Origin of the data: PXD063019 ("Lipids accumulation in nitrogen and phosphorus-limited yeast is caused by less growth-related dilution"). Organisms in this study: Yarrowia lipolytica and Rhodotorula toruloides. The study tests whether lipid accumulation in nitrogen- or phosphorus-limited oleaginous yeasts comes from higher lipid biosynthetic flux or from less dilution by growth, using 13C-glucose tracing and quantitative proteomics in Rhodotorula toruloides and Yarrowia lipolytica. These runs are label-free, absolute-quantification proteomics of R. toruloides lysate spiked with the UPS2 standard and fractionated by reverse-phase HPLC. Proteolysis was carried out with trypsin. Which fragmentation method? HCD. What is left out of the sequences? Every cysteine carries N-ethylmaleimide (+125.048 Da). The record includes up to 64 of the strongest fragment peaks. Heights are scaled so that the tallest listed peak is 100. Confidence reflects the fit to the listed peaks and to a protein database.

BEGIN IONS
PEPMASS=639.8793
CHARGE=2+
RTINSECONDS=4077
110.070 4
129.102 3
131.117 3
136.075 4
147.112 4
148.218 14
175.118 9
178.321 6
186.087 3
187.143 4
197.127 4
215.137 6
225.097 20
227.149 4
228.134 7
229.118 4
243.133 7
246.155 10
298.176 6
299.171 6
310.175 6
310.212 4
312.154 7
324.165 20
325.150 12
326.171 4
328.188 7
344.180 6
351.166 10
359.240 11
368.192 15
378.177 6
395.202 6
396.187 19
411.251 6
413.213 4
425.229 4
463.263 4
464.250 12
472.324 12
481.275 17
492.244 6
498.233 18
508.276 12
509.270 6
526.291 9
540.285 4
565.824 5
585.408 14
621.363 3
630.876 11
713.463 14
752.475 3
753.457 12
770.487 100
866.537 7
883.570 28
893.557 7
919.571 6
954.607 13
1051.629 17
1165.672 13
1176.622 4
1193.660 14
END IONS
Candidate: INN(-nh3)AIGQILIAR [probable, 90%]
Monoisotopic mass: 1277.7456 Da
Matched intensity: 57%
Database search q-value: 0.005
Measured neutral mass: 1277.744 Da
Residues the ladder does not order: none
Peak identities:
ion	m/z
y7	770.487
y8	883.570
b4	396.187
a5	481.275
y10	1051.629
a4	368.192
y6	713.463
y5	585.408
y9	954.607
y11	1165.672
y7-NH3	753.457
y4	472.324
b3	325.150
prec-H2O++	630.876
y3	359.240
y2	246.155
y1	175.118
b2	228.134
y8-NH3	866.537
b5	509.270
internal IGQ	299.171
b4-H2O	378.177
b5-NH3	492.244
internal GQ	186.087